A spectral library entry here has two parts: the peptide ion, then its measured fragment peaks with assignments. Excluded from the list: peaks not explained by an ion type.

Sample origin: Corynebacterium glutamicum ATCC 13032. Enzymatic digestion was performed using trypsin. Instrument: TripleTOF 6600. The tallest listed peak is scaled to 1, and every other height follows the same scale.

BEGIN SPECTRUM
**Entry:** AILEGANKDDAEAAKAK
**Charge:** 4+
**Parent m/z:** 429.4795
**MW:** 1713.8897
m/z (Th)	Rel. Int.	assignment
102.056	0.16	immonium E
129.103	1.00	y1-H2O+
147.113	0.15	y1+
157.134	0.89	a2+
185.129	0.14	b2+
200.140	0.19	y2-H2O+
218.150	0.26	y2+
271.178	0.05	AAK internal
272.125	0.06	AEA internal
302.098	0.04	DDA internal
342.213	0.07	AAKA internal
346.243	0.12	y3+
359.157	0.04	KDD internal
387.148	0.05	DAEA internal
417.282	0.12	y4+
488.317	0.17	y5+
599.352	0.04	y6-H2O+
617.360	0.08	y6+
688.396	0.08	y7+
803.424	0.09	y8+
900.440	0.05	y9-H2O+
918.447	0.18	y9+
1046.554	0.05	y10+
END SPECTRUM
Probability: 99%